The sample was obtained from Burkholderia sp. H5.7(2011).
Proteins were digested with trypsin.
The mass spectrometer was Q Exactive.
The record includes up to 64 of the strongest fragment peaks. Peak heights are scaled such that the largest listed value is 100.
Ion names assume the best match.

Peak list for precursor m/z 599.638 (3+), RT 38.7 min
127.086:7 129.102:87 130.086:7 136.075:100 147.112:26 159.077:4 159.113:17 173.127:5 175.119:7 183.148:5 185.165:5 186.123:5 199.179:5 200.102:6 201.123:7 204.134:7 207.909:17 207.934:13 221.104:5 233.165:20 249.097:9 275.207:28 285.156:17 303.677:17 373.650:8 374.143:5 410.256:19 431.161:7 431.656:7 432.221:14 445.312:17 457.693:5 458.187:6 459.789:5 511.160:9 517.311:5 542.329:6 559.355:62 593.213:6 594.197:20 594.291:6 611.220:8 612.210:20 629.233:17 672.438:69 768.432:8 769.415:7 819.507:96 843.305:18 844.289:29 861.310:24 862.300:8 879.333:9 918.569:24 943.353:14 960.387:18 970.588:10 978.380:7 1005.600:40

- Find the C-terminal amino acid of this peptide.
  Lysine, written K.

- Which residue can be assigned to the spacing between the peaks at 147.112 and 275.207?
  The match is lysine (K): gap 128.095, residue mass 128.095.

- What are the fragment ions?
  * 147.112 = y_1 +K
* 275.207 = y_2 +K
* 445.312 = y_4 +GL
* 559.355 = y_5 +N
* 672.438 = y_6 +I
* 819.507 = y_7 +F
* 410.256 = y_7^2+
* 918.569 = y_8 +V
* 459.789 = y_8^2+
* 1005.600 = y_9 +S
* 629.233 = b_5
* 879.333 = b_7 +YS
* 129.102 = y_1-H2O
* 130.086 = y_1-NH3
* 542.329 = y_5-NH3
* 249.097 = b_2-NH3
* 511.160 = b_4-NH3
* 611.220 = b_5-H2O
* 612.210 = b_5-NH3
* 861.310 = b_7-H2O
* 862.300 = b_7-NH3
* 431.161 = b_7-H2O^2+
* 431.656 = b_7-NH3^2+
* 960.387 = b_8-H2O
* 285.156 = int(ING)
* 432.221 = int(FING)
* 136.075 = immonium Y

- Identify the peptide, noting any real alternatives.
  1) QHDM(+15.99)TYSVFINGLKK (99%)

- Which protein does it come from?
  Large ribosomal subunit protein bL20 (rplT, A0A081VDL1, Burkholderia cepacia), residues 71 to 85.